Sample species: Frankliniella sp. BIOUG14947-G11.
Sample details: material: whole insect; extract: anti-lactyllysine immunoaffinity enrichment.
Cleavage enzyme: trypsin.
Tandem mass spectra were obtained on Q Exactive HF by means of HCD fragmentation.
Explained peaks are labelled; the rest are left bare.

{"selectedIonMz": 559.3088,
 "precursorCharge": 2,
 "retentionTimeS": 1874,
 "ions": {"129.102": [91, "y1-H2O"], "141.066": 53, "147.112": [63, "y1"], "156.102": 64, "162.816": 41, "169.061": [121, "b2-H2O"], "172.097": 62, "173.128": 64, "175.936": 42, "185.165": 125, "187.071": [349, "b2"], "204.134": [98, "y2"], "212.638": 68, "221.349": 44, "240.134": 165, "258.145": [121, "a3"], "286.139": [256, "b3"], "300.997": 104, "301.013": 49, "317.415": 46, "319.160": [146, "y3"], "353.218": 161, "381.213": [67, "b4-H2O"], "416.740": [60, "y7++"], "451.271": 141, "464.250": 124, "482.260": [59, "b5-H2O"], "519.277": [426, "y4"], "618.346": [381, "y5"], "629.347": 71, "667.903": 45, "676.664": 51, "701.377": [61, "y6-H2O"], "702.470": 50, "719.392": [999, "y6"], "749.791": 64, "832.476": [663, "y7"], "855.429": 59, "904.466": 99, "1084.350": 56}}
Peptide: EGVITVK(lac)DGK
Certainty: good, 90%
Alternative assignments: none found
Matched intensity: 68%
Bond coverage: 8 of 9
Source protein: Heat shock protein 60 (hsp60, I6ZGD4)
Neutral mass: 1116.603 Da
Order not shown by the fragments: E1-G2